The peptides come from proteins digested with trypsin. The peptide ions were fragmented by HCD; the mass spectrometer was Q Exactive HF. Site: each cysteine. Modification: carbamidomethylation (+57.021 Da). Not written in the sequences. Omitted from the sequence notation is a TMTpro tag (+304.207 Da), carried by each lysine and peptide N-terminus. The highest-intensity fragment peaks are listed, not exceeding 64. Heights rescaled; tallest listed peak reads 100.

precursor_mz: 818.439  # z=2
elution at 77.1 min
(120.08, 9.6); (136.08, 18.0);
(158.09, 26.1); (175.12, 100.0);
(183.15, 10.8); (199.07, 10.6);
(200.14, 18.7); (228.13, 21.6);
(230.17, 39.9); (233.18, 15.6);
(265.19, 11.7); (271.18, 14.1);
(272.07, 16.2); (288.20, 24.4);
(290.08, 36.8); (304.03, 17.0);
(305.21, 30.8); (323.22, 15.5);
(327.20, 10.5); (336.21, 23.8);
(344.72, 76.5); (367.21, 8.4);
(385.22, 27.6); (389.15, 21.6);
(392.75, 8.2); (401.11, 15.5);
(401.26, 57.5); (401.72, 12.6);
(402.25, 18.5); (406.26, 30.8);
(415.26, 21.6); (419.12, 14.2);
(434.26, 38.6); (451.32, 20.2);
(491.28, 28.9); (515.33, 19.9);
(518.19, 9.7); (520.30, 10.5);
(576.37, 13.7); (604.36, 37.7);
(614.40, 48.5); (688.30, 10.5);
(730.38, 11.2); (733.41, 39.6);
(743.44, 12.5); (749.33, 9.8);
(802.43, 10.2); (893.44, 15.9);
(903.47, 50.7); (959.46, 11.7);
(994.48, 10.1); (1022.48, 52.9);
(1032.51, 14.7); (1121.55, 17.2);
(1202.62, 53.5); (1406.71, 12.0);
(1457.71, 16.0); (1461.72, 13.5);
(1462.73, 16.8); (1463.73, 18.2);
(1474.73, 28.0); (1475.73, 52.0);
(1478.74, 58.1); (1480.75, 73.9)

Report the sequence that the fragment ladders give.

The precursor is at m/z 818.439, its charge is 2+, and its neutral mass is 1634.863 Da.

y series | from C-terminus | start H2O + H+ (19.018):
y1 175.12: +156.10 = R
y2 288.20: +113.08 = L/I
y3 402.25: +114.05 = N
y4 515.33: +113.08 = L/I
y5 614.40: +99.07 = V
y6 743.44: +129.04 = E
y7 903.47: +160.03 = C(+57.02)
y8 1032.51: +129.04 = E
y10 1202.62: +170.11 = maybe A + V, or G + L/I; order not shown
MH+ - last y ion: 433.25 = E with the terminal +304.21

b ions read from the N-terminal end; the starting point is a proton (1.007):
b1 434.26: +433.25 = E with the terminal +304.21
b2 491.28: +57.02 = G
b3 604.36: +113.08 = L/I
b4 733.41: +129.05 = E
b5 893.44: +160.03 = C(+57.02)
b6 1022.48: +129.04 = E
b7 1121.55: +99.07 = V

The matched peptide reads EGIECEVINLR and has a calculated mass of 1634.862 Da. Caveat: nothing in these steps tells L from I.

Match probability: 99%
Ion assignments: 158.09 [y1-NH3] | 175.12 [y1] | 200.14 [int(IN-CO)] | 228.13 [int(IN)] | 271.18 [y2-NH3] | 272.07 [int(EC-H2O)] | 288.20 [y2] | 290.08 [int(EC)] | 305.21 [cleaved tag] | 327.20 [int(VIN)] | 385.22 [y3-NH3] | 389.15 [int(CEV)] | 401.11 [int(ECE-H2O)] | 402.25 [y3] | 406.26 [a1] | 419.12 [int(ECE)] | 434.26 [b1] | 491.28 [b2] | 515.33 [y4] | 518.19 [int(ECEV)] | 576.37 [a3] | 604.36 [b3] | 614.40 [y5] | 733.41 [b4] | 743.44 [y6] | 893.44 [b5] | 903.47 [y7] | 994.48 [a6] | 1022.48 [b6] | 1032.51 [y8] | 1121.55 [b7] | 1202.62 [y10]